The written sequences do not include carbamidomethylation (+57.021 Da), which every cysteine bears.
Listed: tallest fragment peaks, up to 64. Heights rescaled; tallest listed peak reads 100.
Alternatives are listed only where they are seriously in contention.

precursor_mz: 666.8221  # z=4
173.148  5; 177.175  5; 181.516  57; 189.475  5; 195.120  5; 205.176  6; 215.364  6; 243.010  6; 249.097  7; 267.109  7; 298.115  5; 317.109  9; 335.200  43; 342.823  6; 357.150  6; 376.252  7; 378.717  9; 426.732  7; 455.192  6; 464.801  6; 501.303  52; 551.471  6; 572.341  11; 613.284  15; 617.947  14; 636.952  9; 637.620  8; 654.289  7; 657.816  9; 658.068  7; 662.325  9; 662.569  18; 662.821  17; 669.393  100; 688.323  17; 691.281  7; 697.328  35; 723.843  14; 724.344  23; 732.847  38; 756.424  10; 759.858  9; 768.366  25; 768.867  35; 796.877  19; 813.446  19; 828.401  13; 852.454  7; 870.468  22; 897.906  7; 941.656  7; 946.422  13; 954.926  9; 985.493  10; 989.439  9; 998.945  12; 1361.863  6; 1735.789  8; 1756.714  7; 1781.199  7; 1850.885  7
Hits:
  EHEYLRPGGEGPAAAGSDGGSPAPGSLK - very high, 99%
Modified residues: none; Precursor error: +0.6 ppm; Source protein: Cilia-and flagella-associated protein 96 (CHLRE_03g146127v5, A8J2Y0); Protein's organism: Chlamydomonas reinhardtii; Observed mass: 2663.259 Da; Order taken from the database: E1-H2, E3-R6, P7-G11, P12-A13, P24-K28
Explained peaks: 249.097 b2-H2O, 267.109 b2, 317.109 internal-GSDG, 335.200 y7^2+, 378.717 y8^2+, 426.732 y10-H2O^2+, 501.303 y5, 572.341 y6, 613.284 b11^2+, 617.947 b19^3+, 636.952 b20^3+, 654.289 b5-H2O, 662.325 parent-H2O^4+, 662.569 parent-NH3^4+, 662.821 parent-NH3^4+ M+1, 669.393 y7, 688.323 b13-H2O^2+, 697.328 b13^2+, 723.843 b14-H2O^2+, 724.344 b14-H2O^2+ M+1, 732.847 b14^2+, 756.424 y8, 759.858 b15-NH3^2+, 768.366 b15^2+, 768.867 b15^2+ M+1, 796.877 b16^2+, 813.446 y9, 828.401 b6, 852.454 y10-H2O, 870.468 y10, 897.906 b18^2+, 946.422 b20-NH3^2+, 954.926 b20^2+, 985.493 y11, 989.439 b21-H2O^2+

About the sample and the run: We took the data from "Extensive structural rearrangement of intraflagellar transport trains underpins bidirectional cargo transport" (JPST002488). Sample: Chlamydomonas reinhardtii. Digestion: trypsin. The spectra were recorded on Orbitrap Eclipse.